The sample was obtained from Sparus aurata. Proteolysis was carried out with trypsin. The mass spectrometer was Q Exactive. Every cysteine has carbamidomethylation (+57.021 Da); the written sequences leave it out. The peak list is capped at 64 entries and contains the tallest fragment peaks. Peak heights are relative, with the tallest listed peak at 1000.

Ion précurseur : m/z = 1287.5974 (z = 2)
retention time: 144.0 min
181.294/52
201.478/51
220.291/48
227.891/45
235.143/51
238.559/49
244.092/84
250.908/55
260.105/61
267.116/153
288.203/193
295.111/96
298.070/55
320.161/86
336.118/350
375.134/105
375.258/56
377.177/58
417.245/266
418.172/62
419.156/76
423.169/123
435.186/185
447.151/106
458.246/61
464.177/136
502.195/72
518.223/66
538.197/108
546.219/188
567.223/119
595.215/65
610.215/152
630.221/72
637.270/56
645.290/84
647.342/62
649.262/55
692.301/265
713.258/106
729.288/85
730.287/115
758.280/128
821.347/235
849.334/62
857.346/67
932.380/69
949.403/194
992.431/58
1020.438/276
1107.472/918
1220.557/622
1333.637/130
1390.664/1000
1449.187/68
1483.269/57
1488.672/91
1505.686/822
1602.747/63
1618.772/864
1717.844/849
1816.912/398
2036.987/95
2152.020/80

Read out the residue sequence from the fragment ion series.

At charge 2+, a precursor m/z of 1287.5974 gives a neutral mass of 2573.180 Da.

y series (read from the C-terminus; start 19.018, water plus a proton):
y2 288.203: +269.185 = a gap that could be L/I + R
y3 417.245: +129.042 = E
y5 692.301: +275.056 = a gap that could be C(+57.02) + D
y6 821.347: +129.046 = E
y7 949.403: +128.056 = Q
y8 1020.438: +71.035 = A
y9 1107.472: +87.034 = S
y10 1220.557: +113.085 = L/I
y11 1333.637: +113.080 = L/I
y12 1390.664: +57.027 = G
y13 1505.686: +115.022 = D
y14 1618.772: +113.086 = L/I
y15 1717.844: +99.072 = V
y16 1816.912: +99.068 = V
y18 2036.987: +220.075 = a gap that could be G + Y
y19 2152.020: +115.033 = D
Last y -> MH+ (whole peptide): 422.17 = a gap, not read here

From a start of one proton (1.007), the b ions read from the N-terminal end:
b2 295.111: +294.104 = a gap that could be F + M(+15.99), or M + Y
b3 423.169: +128.058 = Q
b4 538.197: +115.028 = D
b5 595.215: +57.018 = G
b6 758.280: +163.065 = Y
b7 857.346: +99.066 = V

Together the steps give [294.104 Da]QDGYVVLDGLLSAQE[275.056 Da]E[269.185 Da], with each open stretch written as its mass. I and L are not distinguished.

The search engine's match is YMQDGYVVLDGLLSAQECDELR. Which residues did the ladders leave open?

294.104 = YM (calculated 294.104)
275.056 = C[Carbamidomethyl]D (calculated 275.058)
269.185 = LR (calculated 269.185)
The peptide's calculated mass is 2573.178 Da.

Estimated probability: 99%
Peak annotations: 288.203 [y2]; 417.245 [y3]; 692.301 [y5]; 821.347 [y6]; 949.403 [y7]; 1020.438 [y8]; 1107.472 [y9]; 1220.557 [y10]; 1333.637 [y11]; 1390.664 [y12]; 1505.686 [y13]; 1618.772 [y14]; 1717.844 [y15]; 1816.912 [y16]; 2036.987 [y18]; 2152.020 [y19]; 295.111 [b2]; 423.169 [b3]; 538.197 [b4]; 595.215 [b5]; 758.280 [b6]; 857.346 [b7]; 932.380 [y7-17]; 1488.672 [y13-17]; 267.116 [a2]; 567.223 [a5]; 730.287 [a6]; 244.092 [internal-QD]; 260.105 [internal-MQ]; 320.161 [internal-GYV]; 336.118 [internal-DGY]; 375.134 [internal-MQD]; 435.186 [internal-DGYV]; 464.177 [internal-QDGY]